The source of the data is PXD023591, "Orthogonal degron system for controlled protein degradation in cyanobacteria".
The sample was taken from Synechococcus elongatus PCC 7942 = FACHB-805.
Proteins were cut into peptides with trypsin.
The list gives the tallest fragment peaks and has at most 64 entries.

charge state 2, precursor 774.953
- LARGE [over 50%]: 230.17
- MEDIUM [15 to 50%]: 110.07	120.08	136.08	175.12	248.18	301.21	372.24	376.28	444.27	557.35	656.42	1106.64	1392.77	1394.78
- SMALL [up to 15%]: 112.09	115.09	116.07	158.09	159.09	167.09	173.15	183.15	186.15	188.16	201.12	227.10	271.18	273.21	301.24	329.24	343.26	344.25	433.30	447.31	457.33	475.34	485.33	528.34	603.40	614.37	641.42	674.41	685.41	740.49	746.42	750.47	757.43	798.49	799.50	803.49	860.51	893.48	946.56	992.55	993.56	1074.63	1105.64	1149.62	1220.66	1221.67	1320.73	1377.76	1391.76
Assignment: [+229.1629]-VDLVFGSNSILR, probability 0.99
Chemical formula: C67[13C]4H118N17[15N]O20
Calculated mass: 1547.8874 Da
Bond coverage: 7 of 11
Protein match: Catalase-peroxidase (katG, Q31MN3)
Location: 674-685
Taxon: Synechococcus elongatus
Neutral mass: 1547.891 Da
Assigned peaks: y1 (175.12) | y7 (746.42) | y8 (893.48) | y9 (992.55) | y10 (1105.64) | y11 (1220.66) | b1 (329.24) | b2 (444.27) | b3 (557.35) | b4 (656.42) | b5 (803.49) | b6 (860.51) | y1-NH3 (158.09) | y2-NH3 (271.18) | a1 (301.24) | imm(R-NH3) (112.09) | imm(F) (120.08) | tag ion (230.17) | y10 isotope (1106.64)
Probable second peptide in the scan: [+229.1629]-AAIEALFQVK[+229.1629], charge 2, m/z 774.49; its peaks: b2 (372.24) | y1 (376.28) | y2 (475.34) | b3 (485.33) | y3 (603.40) | b4 (614.37) | b5 (685.41) | y4 (750.47) | b6 (798.49)